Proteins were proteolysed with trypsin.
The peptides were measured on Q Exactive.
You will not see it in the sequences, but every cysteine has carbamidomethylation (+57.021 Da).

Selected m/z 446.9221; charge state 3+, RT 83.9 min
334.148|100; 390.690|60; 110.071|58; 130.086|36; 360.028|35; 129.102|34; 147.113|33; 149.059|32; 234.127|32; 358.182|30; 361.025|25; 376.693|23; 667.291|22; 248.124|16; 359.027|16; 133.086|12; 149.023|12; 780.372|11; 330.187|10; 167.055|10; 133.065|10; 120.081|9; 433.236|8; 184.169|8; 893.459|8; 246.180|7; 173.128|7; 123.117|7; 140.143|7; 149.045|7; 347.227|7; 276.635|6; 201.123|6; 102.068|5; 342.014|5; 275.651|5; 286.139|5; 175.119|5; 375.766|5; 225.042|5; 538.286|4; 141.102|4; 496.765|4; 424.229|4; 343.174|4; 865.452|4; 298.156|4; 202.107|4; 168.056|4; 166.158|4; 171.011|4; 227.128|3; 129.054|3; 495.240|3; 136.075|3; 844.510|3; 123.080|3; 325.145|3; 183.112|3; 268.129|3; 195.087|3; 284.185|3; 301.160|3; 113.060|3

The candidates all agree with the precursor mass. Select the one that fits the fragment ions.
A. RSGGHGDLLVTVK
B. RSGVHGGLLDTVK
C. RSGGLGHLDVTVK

Best fit: A
How many b and y ions match? 15 for A, 5 for B and 7 for C.

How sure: 99%
Peak annotations: 147.113: y1 +K | 246.180: y2 +V | 347.227: y3 +T | 844.510: y8 | 301.160: b3 +RSG | 358.182: b4 +G | 495.240: b5 +H | 248.124: b5^2 | 276.635: b6^2 +G | 667.291: b7 +D | 334.148: b7^2 | 780.372: b8 +L | 390.690: b8^2 | 893.459: b9 +L | 496.765: b10^2 +V | 129.102: y1-H2O | 130.086: y1-NH3 | 325.145: b7-H2O^2 | 538.286: b11-H2O^2 | 330.187: a4 | 173.128: int. VT-CO | 183.112: int. VT-H2O | 195.087: int. GH | 201.123: int. VT | 286.139: int. GDL | 110.071: imm. H